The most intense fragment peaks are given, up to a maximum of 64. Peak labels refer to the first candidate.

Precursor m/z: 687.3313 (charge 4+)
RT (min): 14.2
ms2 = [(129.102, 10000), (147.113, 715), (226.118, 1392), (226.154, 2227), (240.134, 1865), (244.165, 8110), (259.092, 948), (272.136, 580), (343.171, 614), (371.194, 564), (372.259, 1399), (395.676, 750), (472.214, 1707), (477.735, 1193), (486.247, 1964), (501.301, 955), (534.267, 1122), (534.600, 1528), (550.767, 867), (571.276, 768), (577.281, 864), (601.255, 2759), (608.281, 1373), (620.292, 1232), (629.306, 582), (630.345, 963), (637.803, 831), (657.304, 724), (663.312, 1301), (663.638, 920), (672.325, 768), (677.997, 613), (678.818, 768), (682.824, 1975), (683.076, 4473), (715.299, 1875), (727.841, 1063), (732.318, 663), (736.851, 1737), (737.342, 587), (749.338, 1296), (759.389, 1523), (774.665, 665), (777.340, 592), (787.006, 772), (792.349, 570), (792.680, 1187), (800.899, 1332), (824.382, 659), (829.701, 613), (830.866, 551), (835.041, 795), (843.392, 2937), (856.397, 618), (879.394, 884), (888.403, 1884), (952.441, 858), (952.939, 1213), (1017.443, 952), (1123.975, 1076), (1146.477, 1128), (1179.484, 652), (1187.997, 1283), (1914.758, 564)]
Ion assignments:
- y1, 147.113
- y2, 244.165
- y3, 372.259
- y4, 501.301
- y5, 630.345
- y6, 759.389
- y10++, 637.803
- y14++, 888.403
- y16+++, 677.997
- b2, 272.136
- b3, 343.171
- b4, 472.214
- b5, 601.255
- b6, 715.299
- b7, 843.392
- b8++, 486.247
- b9++, 550.767
- b10++, 608.281
- b11++, 672.325
- b12++, 736.851
- b13++, 800.899
- b13+++, 534.267
- b14+++, 577.281
- b15+++, 620.292
- b16+++, 663.312
- b18+++, 749.338
- b19+++, 792.349
- b20+++, 835.041
- y1-H2O, 129.102
- y2-H2O, 226.154
- y6-H2O++, 371.194
- y14-H2O++, 879.394
- b8-NH3++, 477.735
- b12-H2O++, 727.841
- prec-H2O++++, 682.824
- prec-NH3++++, 683.076
- EE internal, 259.092
- b13+++ M+1, 534.600
- b19+++ M+1, 792.680
Best candidate: RDAEENKKEDKEKEEEEEEKPK (very high, 99%)
Modified residues: none
Cleavages seen: 20 of 21
Organism: Homo sapiens

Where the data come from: Sample from Homo sapiens. Experimental condition: clinical group: histologically normal; time: adult; material: ovary; extract: basic reversed-phase peptide fractionation; method: basic reversed-phase fractionation, LTQ Orbitrap Elite; fraction: 04. Peptide fragmentation: HCD.